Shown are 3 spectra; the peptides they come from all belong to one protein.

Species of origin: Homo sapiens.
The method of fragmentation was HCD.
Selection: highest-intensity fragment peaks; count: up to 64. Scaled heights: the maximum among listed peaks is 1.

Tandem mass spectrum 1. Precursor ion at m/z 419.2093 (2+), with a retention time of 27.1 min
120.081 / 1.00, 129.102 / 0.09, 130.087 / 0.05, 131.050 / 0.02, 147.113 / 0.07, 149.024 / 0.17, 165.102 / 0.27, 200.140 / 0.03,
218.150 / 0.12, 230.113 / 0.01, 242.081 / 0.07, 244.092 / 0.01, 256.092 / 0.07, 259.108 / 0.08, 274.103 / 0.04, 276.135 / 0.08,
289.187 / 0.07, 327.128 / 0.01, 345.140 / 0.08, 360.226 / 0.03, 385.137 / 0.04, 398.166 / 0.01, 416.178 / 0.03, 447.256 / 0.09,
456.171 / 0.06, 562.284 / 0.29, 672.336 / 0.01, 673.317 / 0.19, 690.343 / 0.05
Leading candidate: FQDSAAAK (confidence 0.99)
Fragment annotation:
120.081 / 1.00 <imm. F>, 129.102 / 0.09 <y1-H2O>, 130.087 / 0.05 <y1-NH3>, 131.050 / 0.02 <?>, 147.113 / 0.07 <y1>, 149.024 / 0.17 <?>, 165.102 / 0.27 <?>, 200.140 / 0.03 <y2-H2O>,
218.150 / 0.12 <y2>, 230.113 / 0.01 <int. SAA>, 242.081 / 0.07 <?>, 244.092 / 0.01 <int. QD>, 256.092 / 0.07 <int. DSA-H2O>, 259.108 / 0.08 <b2-NH3>, 274.103 / 0.04 <int. DSA>, 276.135 / 0.08 <b2>,
289.187 / 0.07 <y3>, 327.128 / 0.01 <?>, 345.140 / 0.08 <int. DSAA>, 360.226 / 0.03 <y4>, 385.137 / 0.04 <?>, 398.166 / 0.01 <?>, 416.178 / 0.03 <?>, 447.256 / 0.09 <y5>,
456.171 / 0.06 <?>, 562.284 / 0.29 <y6>, 672.336 / 0.01 <y7-H2O>, 673.317 / 0.19 <y7-NH3>, 690.343 / 0.05 <y7>

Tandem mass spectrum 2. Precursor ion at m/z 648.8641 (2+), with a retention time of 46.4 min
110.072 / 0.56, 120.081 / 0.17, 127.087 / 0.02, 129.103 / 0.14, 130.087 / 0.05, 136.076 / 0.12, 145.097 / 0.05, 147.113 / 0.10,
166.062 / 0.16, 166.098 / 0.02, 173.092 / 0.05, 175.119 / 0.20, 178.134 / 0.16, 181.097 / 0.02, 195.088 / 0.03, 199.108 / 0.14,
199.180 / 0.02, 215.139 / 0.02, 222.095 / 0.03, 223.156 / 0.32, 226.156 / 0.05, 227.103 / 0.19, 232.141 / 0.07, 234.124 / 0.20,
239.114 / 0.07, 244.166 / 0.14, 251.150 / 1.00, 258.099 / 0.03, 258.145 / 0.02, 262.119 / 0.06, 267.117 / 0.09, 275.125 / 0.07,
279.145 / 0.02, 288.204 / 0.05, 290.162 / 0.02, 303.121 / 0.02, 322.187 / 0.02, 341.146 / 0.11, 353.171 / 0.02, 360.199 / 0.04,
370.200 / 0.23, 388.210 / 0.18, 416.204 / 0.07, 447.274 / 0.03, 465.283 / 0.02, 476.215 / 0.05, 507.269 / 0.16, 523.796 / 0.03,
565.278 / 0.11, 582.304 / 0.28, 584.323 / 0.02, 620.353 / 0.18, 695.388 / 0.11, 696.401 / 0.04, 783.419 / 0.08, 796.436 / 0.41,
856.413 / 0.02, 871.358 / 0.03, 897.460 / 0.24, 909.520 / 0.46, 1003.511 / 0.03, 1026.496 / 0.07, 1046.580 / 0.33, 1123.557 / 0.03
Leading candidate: LHHLTIPYFR (confidence 0.99)
Fragment annotation:
110.072 / 0.56 <imm. H>, 120.081 / 0.17 <imm. F>, 127.087 / 0.02 <?>, 129.103 / 0.14 <?>, 130.087 / 0.05 <?>, 136.076 / 0.12 <imm. Y>, 145.097 / 0.05 <?>, 147.113 / 0.10 <?>,
166.062 / 0.16 <?>, 166.098 / 0.02 <?>, 173.092 / 0.05 <?>, 175.119 / 0.20 <y1>, 178.134 / 0.16 <?>, 181.097 / 0.02 <?>, 195.088 / 0.03 <?>, 199.108 / 0.14 <?>,
199.180 / 0.02 <?>, 215.139 / 0.02 <int. LT>, 222.095 / 0.03 <?>, 223.156 / 0.32 <a2>, 226.156 / 0.05 <?>, 227.103 / 0.19 <?>, 232.141 / 0.07 <?>, 234.124 / 0.20 <?>,
239.114 / 0.07 <?>, 244.166 / 0.14 <?>, 251.150 / 1.00 <b2>, 258.099 / 0.03 <?>, 258.145 / 0.02 <?>, 262.119 / 0.06 <?>, 267.117 / 0.09 <?>, 275.125 / 0.07 <int. HH>,
279.145 / 0.02 <?>, 288.204 / 0.05 <?>, 290.162 / 0.02 <?>, 303.121 / 0.02 <?>, 322.187 / 0.02 <y2>, 341.146 / 0.11 <?>, 353.171 / 0.02 <?>, 360.199 / 0.04 <?>,
370.200 / 0.23 <b3-H2O>, 388.210 / 0.18 <b3>, 416.204 / 0.07 <?>, 447.274 / 0.03 <?>, 465.283 / 0.02 <int. HLTI>, 476.215 / 0.05 <?>, 507.269 / 0.16 <?>, 523.796 / 0.03 <y8++>,
565.278 / 0.11 <y4-NH3>, 582.304 / 0.28 <y4>, 584.323 / 0.02 <?>, 620.353 / 0.18 <?>, 695.388 / 0.11 <y5>, 696.401 / 0.04 <?>, 783.419 / 0.08 <?>, 796.436 / 0.41 <y6>,
856.413 / 0.02 <?>, 871.358 / 0.03 <?>, 897.460 / 0.24 <?>, 909.520 / 0.46 <y7>, 1003.511 / 0.03 <?>, 1026.496 / 0.07 <?>, 1046.580 / 0.33 <y8>, 1123.557 / 0.03 <?>

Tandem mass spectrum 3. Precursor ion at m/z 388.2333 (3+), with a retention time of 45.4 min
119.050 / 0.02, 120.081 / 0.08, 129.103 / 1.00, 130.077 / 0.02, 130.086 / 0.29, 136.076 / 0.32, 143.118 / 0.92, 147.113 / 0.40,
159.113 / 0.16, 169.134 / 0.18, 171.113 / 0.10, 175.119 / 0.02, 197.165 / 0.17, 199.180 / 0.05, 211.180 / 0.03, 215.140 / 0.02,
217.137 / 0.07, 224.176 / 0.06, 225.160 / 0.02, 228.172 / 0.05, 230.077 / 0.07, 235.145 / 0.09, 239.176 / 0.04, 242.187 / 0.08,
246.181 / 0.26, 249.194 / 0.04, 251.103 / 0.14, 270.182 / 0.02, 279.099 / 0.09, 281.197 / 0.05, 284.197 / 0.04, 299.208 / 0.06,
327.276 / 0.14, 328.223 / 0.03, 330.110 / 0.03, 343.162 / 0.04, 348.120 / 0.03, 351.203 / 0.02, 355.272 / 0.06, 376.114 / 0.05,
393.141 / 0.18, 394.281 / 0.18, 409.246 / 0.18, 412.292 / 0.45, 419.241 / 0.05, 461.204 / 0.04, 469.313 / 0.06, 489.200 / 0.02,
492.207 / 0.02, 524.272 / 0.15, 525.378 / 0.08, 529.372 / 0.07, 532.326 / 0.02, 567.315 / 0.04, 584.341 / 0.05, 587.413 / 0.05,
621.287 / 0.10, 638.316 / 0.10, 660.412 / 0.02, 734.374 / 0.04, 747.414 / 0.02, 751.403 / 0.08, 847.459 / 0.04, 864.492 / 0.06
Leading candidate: (ac)-KKLINDYVK (confidence 0.99)
Fragment annotation:
119.050 / 0.02 <?>, 120.081 / 0.08 <?>, 129.103 / 1.00 <y1-H2O>, 130.077 / 0.02 <?>, 130.086 / 0.29 <y1-NH3>, 136.076 / 0.32 <imm. Y>, 143.118 / 0.92 <a1>, 147.113 / 0.40 <y1>,
159.113 / 0.16 <?>, 169.134 / 0.18 <?>, 171.113 / 0.10 <b1>, 175.119 / 0.02 <?>, 197.165 / 0.17 <?>, 199.180 / 0.05 <?>, 211.180 / 0.03 <?>, 215.140 / 0.02 <?>,
217.137 / 0.07 <?>, 224.176 / 0.06 <?>, 225.160 / 0.02 <?>, 228.172 / 0.05 <y2-H2O>, 230.077 / 0.07 <int. ND>, 235.145 / 0.09 <?>, 239.176 / 0.04 <?>, 242.187 / 0.08 <int. KL>,
246.181 / 0.26 <y2>, 249.194 / 0.04 <?>, 251.103 / 0.14 <int. DY-CO>, 270.182 / 0.02 <?>, 279.099 / 0.09 <int. DY>, 281.197 / 0.05 <b2-H2O>, 284.197 / 0.04 <?>, 299.208 / 0.06 <b2>,
327.276 / 0.14 <?>, 328.223 / 0.03 <?>, 330.110 / 0.03 <?>, 343.162 / 0.04 <int. IND>, 348.120 / 0.03 <?>, 351.203 / 0.02 <?>, 355.272 / 0.06 <int. KLI>, 376.114 / 0.05 <?>,
393.141 / 0.18 <int. NDY>, 394.281 / 0.18 <b3-H2O>, 409.246 / 0.18 <y3>, 412.292 / 0.45 <b3>, 419.241 / 0.05 <?>, 461.204 / 0.04 <?>, 469.313 / 0.06 <int. KLIN>, 489.200 / 0.02 <?>,
492.207 / 0.02 <int. NDYV>, 524.272 / 0.15 <y4>, 525.378 / 0.08 <b4>, 529.372 / 0.07 <?>, 532.326 / 0.02 <?>, 567.315 / 0.04 <?>, 584.341 / 0.05 <?>, 587.413 / 0.05 <?>,
621.287 / 0.10 <y5-NH3>, 638.316 / 0.10 <y5>, 660.412 / 0.02 <?>, 734.374 / 0.04 <y6-NH3>, 747.414 / 0.02 <?>, 751.403 / 0.08 <y6>, 847.459 / 0.04 <y7-NH3>, 864.492 / 0.06 <y7>

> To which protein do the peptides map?
Alpha-1-antichymotrypsin (SERPINA3, P01011).

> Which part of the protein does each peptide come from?
FQDSAAAK (170-177), KKLINDYVK (177-185), LHHLTIPYFR (246-255).

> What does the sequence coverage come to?
The peptides cover 26 of the 423 residues, i.e. 6%.